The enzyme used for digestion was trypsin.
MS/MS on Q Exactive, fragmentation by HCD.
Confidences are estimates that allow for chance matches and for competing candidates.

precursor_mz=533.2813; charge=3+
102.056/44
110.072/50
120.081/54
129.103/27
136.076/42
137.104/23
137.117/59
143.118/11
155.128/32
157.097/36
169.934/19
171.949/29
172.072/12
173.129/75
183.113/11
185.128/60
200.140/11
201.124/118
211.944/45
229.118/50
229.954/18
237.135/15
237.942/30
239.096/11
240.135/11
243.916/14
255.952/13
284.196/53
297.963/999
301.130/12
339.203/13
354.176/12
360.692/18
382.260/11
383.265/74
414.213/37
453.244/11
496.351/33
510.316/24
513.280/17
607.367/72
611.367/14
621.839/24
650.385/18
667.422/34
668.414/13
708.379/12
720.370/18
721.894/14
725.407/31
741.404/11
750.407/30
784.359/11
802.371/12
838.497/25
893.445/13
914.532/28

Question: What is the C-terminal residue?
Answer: The residue is arginine (R).

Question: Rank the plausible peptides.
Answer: LYHVSDSEGNLVVR(+10) (confidence 0.99)

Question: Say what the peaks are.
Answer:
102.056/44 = immonium E
110.072/50 = immonium H
120.081/54 = ?
129.103/27 = ?
136.076/42 = immonium Y
137.104/23 = ?
137.117/59 = ?
143.118/11 = ?
155.128/32 = ?
157.097/36 = ?
169.934/19 = ?
171.949/29 = ?
172.072/12 = ?
173.129/75 = ?
183.113/11 = ?
185.128/60 = y1
200.140/11 = ?
201.124/118 = ?
211.944/45 = ?
229.118/50 = ?
229.954/18 = ?
237.135/15 = ?
237.942/30 = ?
239.096/11 = ?
240.135/11 = ?
243.916/14 = ?
255.952/13 = ?
284.196/53 = y2
297.963/999 = ?
301.130/12 = ?
339.203/13 = ?
354.176/12 = ?
360.692/18 = ?
382.260/11 = ?
383.265/74 = y3
414.213/37 = b3
453.244/11 = ?
496.351/33 = y4
510.316/24 = ?
513.280/17 = b4
607.367/72 = ?
611.367/14 = ?
621.839/24 = ?
650.385/18 = y6-NH3
667.422/34 = y6
668.414/13 = ?
708.379/12 = ?
720.370/18 = ?
721.894/14 = ?
725.407/31 = ?
741.404/11 = ?
750.407/30 = ?
784.359/11 = b7-H2O
802.371/12 = b7
838.497/25 = ?
893.445/13 = ?
914.532/28 = ?

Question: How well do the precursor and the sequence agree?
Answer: The calculated value is m/z 533.2785, and the resulting error is +5.3 ppm.

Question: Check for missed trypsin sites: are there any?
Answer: No.

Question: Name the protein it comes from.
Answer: Villin-1 (VIL1, P09327, Homo sapiens), residues 255 to 268.